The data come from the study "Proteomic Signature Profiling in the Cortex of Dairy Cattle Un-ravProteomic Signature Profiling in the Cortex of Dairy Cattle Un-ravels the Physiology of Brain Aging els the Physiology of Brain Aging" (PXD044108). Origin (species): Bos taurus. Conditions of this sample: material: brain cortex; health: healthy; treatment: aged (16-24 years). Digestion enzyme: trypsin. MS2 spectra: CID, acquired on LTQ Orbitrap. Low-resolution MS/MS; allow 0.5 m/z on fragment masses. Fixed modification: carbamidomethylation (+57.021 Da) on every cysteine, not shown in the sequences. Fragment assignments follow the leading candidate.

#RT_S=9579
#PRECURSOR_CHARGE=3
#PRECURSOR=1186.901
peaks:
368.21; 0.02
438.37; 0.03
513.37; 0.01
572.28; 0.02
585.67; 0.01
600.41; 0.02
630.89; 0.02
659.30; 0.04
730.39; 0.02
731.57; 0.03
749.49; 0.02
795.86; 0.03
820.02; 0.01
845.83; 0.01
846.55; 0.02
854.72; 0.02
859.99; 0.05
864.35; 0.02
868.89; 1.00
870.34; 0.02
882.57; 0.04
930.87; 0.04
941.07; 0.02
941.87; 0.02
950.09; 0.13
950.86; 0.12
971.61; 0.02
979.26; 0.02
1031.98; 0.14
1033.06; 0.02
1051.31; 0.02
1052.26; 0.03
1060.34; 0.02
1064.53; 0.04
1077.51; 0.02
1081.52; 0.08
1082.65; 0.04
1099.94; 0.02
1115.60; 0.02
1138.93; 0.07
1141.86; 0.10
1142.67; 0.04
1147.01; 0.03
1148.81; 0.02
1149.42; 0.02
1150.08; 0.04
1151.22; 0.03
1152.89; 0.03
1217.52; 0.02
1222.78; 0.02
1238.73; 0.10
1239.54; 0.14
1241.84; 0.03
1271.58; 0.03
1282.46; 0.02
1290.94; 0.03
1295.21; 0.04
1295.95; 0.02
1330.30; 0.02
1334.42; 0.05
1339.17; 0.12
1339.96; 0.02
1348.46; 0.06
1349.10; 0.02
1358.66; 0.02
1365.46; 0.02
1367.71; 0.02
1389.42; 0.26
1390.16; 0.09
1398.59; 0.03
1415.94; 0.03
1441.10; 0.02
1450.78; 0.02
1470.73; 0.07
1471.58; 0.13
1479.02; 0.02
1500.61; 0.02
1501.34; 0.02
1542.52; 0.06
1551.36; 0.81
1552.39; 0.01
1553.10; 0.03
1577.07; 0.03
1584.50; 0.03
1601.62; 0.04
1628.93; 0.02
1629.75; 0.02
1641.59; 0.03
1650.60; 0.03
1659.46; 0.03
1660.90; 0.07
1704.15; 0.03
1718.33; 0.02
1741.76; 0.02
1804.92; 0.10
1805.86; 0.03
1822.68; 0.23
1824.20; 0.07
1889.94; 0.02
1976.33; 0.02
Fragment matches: 1141.86: y10; 868.89: y15 2+; 950.09: y16 2+; 1031.98: y17 2+; 1081.52: y18 2+; 1138.93: y19 2+; 1339.17: y23 2+; 1389.42: y24 2+; 882.57: b8; 1822.68: b16; 1064.53: b10-H2O; 1804.92: b16-H2O; 1577.07: b28-H2O 2+; 1238.73: y21 2+ or y11-H2O; 1142.67: y10 isotope; 1805.86: b16-H2O isotope
Plausible peptides: {"DGEGVCYTSLISDVYYPPREDATYFTGILQK isolated at M+1": 0.50, "DGEGVCYTSLISDVYYPPREDATYFTGILQ(deam)K": 0.20, "DGEGVCYTSLISDVYYPPR(cit)EDATYFTGILQK": 0.05}
Precursor neutral mass: 3557.681 Da (M+1 peak)